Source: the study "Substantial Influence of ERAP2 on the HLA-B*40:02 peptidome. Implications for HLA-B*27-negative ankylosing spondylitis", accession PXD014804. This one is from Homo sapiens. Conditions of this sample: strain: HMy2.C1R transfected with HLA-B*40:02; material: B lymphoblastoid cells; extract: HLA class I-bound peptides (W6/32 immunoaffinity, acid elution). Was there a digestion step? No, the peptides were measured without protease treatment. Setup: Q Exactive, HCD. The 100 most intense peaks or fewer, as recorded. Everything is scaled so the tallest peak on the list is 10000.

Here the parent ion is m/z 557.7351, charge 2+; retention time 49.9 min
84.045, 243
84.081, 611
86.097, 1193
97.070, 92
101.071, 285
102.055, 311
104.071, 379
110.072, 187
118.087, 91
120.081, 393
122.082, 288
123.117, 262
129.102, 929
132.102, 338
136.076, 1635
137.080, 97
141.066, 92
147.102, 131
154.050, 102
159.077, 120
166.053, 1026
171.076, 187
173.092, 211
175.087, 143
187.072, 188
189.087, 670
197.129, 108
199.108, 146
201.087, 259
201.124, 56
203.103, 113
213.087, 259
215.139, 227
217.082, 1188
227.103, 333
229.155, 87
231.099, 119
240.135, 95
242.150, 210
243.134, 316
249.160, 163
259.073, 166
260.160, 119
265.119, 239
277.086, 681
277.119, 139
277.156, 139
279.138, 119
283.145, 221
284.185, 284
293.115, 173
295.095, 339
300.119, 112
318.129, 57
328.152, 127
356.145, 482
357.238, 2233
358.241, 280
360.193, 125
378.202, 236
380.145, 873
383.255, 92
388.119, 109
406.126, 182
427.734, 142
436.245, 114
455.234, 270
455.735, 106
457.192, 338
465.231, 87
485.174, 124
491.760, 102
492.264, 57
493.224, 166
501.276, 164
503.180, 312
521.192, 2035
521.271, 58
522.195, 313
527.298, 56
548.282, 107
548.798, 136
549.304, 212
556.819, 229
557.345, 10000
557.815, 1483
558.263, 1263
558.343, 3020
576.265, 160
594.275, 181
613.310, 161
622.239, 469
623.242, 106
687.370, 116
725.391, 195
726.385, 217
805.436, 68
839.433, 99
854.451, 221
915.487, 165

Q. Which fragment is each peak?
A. 84.045 (immonium E-H2O), 86.097 (immonium L/I), 102.055 (immonium E), 136.076 (immonium Y), 137.080 (immonium Y iso1), 166.053 (y1), 189.087 (a2), 217.082 (b2), 231.099 (y2-CH4SO), 277.086 (y2-H2O), 295.095 (y2), 328.152 (internal TPE), 356.145 (internal PEE), 360.193 (internal YLT-H2O), 378.202 (internal YLT), 380.145 (b3), 406.126 (y3-H2O), 457.192 (y4-CH4SO), 465.231 (a4), 493.224 (b4), 503.180 (y4-H2O), 521.192 (y4), 522.195 (y4 iso1), 576.265 (b5-H2O), 594.275 (b5), 622.239 (y5), 623.242 (y5 iso1)

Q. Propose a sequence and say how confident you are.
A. SEYLTPEEM(+15.99)
Estimated confidence: 0.99

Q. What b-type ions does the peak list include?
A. b2, b3, b4 and b5.